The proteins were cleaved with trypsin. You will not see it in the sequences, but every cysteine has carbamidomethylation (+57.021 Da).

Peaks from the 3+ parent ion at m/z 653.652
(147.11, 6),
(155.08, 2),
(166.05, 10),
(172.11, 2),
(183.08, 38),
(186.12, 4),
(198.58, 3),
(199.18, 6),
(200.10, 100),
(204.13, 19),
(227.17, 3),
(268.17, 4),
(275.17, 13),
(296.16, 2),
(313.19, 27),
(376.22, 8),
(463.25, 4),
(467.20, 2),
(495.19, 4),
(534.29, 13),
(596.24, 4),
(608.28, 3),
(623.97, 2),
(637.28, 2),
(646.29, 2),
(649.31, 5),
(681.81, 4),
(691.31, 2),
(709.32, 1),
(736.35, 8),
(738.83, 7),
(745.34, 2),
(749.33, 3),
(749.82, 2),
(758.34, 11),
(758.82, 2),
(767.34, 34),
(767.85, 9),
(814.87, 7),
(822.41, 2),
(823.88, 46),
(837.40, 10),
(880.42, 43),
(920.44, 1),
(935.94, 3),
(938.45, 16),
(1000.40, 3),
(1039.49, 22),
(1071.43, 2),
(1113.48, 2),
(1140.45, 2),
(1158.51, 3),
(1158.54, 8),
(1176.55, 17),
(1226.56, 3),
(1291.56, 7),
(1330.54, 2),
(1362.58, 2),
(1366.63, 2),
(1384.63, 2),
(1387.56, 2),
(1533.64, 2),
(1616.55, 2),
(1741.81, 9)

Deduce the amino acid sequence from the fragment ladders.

The precursor has m/z 653.652 and charge 3+, which gives a neutral mass of 1957.934 Da.

y-ion ladder, read starting at the C-terminus, from H2O plus a proton (19.018):
y1 147.11: +128.09 = K
y2 204.13: +57.02 = G
y3 275.17: +71.04 = A
y4 376.22: +101.05 = T
y5 463.25: +87.03 = S
y6 534.29: +71.04 = A
y7 649.31: +115.02 = D
y8 736.35: +87.04 = S
y9 837.40: +101.05 = T
y10 938.45: +101.05 = T
y11 1039.49: +101.04 = T
y12 1176.55: +137.06 = H
From the last y ion to the whole peptide (MH+): 782.39 = residues left unassigned

The b series goes from the N-terminus, and its starting value is a proton (1.007):
b2 200.10: +199.09 = a gap that fits A + Q (order open)
b3 313.19: +113.09 = L/I

b 313.19 plus y 1176.55 differs from the neutral mass plus two protons by 470.21 = residues left unassigned

Reading, N- to C-terminus: {199.09}L{470.21}HTTTSDASTAGK (unresolved stretches are given as masses). Read L as L or I.

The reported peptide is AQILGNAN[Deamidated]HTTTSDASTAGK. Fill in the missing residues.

199.09 = AQ (calculated 199.096)
470.21 = LGNAN[Deamidated] (calculated 470.213)
The peptide's calculated mass is 1957.934 Da.

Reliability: very high
Identified fragments: 200.10 = b2, 823.88 = y17++, 880.42 = y18++, 183.08 = b2-NH3, 767.34 = y16++, 313.19 = b3, 1039.49 = y11, 204.13 = y2, 1176.55 = y12, 938.45 = y10, 275.17 = y3, 534.29 = y6, 758.34 = y16-H2O++, 837.40 = y9, 736.35 = y8, 376.22 = y4, 1158.54 = y12-H2O, 814.87 = y17-H2O++, 738.83 = y15++, 147.11 = y1, 199.18 = internal IL-CO, 649.31 = y7, 186.12 = y2-H2O, 681.81 = y14++, 463.25 = y5, 935.94 = y19-NH3++, 227.17 = internal IL, 758.82 = y16-NH3++, 646.29 = y13++, 296.16 = b3-NH3, 172.11 = a2, 637.28 = y13-H2O++, 920.44 = y10-H2O